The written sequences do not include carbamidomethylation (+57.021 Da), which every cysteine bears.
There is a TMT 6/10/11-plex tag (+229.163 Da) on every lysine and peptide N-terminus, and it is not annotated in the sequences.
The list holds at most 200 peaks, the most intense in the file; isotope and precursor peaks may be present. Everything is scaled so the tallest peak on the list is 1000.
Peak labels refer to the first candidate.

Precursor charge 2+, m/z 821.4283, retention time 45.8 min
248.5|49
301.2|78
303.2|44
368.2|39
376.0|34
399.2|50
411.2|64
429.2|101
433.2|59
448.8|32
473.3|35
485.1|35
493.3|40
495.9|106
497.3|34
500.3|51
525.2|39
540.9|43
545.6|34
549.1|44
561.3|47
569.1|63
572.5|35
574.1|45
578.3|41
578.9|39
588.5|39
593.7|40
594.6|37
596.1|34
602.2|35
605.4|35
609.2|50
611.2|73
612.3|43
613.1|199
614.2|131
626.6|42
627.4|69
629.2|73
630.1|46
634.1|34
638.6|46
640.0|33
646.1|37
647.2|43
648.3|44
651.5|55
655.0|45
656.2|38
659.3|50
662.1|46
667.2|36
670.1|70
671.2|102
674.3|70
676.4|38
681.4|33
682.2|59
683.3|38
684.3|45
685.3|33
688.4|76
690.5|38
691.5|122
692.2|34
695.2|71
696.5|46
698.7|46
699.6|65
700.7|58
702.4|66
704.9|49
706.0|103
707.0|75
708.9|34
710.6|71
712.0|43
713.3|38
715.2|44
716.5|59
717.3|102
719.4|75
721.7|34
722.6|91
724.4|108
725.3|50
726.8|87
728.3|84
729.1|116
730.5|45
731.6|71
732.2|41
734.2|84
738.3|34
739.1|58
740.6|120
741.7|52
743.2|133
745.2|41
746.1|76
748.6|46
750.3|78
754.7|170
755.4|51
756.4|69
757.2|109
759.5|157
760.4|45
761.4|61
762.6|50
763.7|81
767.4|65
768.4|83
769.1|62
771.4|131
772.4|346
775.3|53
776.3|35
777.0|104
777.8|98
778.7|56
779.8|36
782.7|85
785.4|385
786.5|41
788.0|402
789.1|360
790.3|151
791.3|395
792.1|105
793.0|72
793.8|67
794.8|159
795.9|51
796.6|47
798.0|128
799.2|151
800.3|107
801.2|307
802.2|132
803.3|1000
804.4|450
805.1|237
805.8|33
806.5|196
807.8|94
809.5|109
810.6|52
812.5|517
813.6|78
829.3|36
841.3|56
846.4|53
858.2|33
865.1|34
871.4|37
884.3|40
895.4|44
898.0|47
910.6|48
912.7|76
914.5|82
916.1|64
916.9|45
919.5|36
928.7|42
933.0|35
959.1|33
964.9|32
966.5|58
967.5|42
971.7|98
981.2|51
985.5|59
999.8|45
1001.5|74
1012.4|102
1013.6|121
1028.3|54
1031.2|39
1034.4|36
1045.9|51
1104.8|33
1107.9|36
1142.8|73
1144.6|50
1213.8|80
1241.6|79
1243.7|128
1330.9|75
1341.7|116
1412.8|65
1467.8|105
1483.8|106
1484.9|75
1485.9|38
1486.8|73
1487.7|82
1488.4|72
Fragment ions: 301.2: b1 | 399.2: y3 | 411.2: b2-H2O | 429.2: b2 | 500.3: b3 | 671.2: b5 or y12++ | 728.3: y6 | 767.4: y7-H2O | 768.4: y7-NH3 | 785.4: y7 | 786.5: y7 13C | 812.5: prec-H2O++ | 914.5: b7 | 971.7: y8 | 1013.6: b8 | 1144.6: b9 | 1243.7: b10 | 1341.7: y12 | 1467.8: b12
Putative IDs: {"AQANGWGVMVSHR": 0.99}
Modifications: only the fixed ones | Formula: C68[13C]4H113N22[15N]O19S | Calculated monoisotopic mass: 1640.8408 Da | Mass error: +0.7 ppm | Bond coverage: 10 of 12 | Protein match: Alpha-enolase (ENO1, P06733) | Taxon: Homo sapiens | Order taken from the database: N4-G5, S11-H12

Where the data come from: Derived from Homo sapiens. Recorded for this sample: material: cells; health: high grade serous ovarian cancer; extract: acetyl-lysine peptide enrichment (acetylome); multiplexed conditions: cell line pairs (platinum-sensitive and resistant), carboplatin 8 h, 24 h or vehicle, plus bridge channel. The digest was prepared with trypsin. Instrument = Orbitrap Fusion; fragmentation = CID. Fragment masses are of low resolution, good to about 0.5 m/z.